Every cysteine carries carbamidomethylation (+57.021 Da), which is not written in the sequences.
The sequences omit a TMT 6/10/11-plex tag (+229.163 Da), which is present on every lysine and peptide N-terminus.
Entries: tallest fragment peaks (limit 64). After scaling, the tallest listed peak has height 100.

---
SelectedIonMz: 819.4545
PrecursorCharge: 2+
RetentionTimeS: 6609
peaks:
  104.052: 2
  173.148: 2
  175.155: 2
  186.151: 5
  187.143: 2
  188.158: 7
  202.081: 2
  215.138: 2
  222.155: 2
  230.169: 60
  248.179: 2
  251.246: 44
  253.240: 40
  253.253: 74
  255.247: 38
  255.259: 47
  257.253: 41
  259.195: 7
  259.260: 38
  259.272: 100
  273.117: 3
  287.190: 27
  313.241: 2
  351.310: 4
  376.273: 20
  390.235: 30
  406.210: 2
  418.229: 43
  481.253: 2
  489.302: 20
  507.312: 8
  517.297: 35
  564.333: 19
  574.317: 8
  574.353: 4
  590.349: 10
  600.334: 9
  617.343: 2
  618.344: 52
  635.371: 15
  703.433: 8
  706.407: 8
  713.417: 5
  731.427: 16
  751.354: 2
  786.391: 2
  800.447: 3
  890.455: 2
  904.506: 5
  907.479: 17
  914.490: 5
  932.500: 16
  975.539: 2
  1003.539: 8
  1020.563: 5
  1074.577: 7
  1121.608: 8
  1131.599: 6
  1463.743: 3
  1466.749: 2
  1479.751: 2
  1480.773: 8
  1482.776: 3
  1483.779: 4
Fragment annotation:
376.273  y1 +K
507.312  y2 +M
564.333  y3 +G
635.371  y4 +A
706.407  y5 +A
907.479  y7 +SN
1020.563  y8 +I
1121.608  y9 +T
287.190  b1 +G
418.229  b2 +M
517.297  b3 +V
618.344  b4 +T
731.427  b5 +I
932.500  b7 +SN
1003.539  b8 +A
1074.577  b9 +A
1131.599  b10 +G
890.455  y7-NH3
600.334  b4-H2O
713.417  b5-H2O
800.447  b6-H2O
914.490  b7-H2O
259.195  a1
390.235  a2
489.302  a3
590.349  a4
703.433  a5
904.506  a7
975.539  a8
187.143  int TI-CO
202.081  int SN
215.138  int TI
273.117  int SNA
104.052  immonium M
230.169  intact tag
Proposed sequence: GMVTISNAAGMK (99%)
Mods: only the fixed ones; Theoretical neutral mass: 1636.9046 Da; Precursor mass error: -6.2 ppm; Backbone bonds with an ion: 10 of 11; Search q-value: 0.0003; Stretches of unproven order: S6-N7

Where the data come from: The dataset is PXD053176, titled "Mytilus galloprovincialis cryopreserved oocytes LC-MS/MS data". Species of origin: Mytilus galloprovincialis. The sample: material: oocytes; multiplexed conditions: seawater control, DMSO 1.5 M, ethylene glycol 1.5 M, each cryoprotectant with flash freezing or monitored slow freezing; fraction: 7. Protein digestion was performed with trypsin. Instrument for these spectra: LTQ Orbitrap Elite.